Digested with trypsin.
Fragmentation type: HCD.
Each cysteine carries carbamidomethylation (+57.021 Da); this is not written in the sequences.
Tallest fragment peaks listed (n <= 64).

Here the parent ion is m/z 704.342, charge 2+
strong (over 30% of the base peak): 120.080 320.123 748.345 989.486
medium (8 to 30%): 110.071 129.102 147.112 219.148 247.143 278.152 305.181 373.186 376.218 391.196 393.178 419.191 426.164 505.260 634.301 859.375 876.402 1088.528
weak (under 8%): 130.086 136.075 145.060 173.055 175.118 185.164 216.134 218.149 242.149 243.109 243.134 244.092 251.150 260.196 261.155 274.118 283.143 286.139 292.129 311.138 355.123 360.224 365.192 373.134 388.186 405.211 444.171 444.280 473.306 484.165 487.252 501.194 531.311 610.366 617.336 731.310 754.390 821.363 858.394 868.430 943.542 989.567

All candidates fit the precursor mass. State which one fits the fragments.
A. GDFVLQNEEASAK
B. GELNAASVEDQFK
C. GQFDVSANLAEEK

Option: A; peptide: GDFVLQNEEASAK.

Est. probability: 0.99
Fragment assignments: 120.080 (F immonium); 320.123 (b3); 989.486 (y9); 748.345 (y7); 876.402 (y8); 859.375 (y8-NH3); 305.181 (y3); 129.102 (y1-H2O); 147.112 (y1); 376.218 (y4); 219.148 (internal-FV-CO); 391.196 (a4); 419.191 (b4); 505.260 (y5); 247.143 (internal-FV); 634.301 (y6); 858.394 (y8-H2O); 130.086 (y1-NH3); 373.134 (internal-NEE); 218.149 (y2); 242.149 (internal-LQ); 360.224 (internal-FVL); 487.252 (y5-H2O); 292.129 (a3); 145.060 (a2); 355.123 (internal-NEE-H2O); 244.092 (internal-NE); 173.055 (b2); 444.171 (internal-NEEA); 501.194 (internal-QNEE); 243.109 (internal-QN)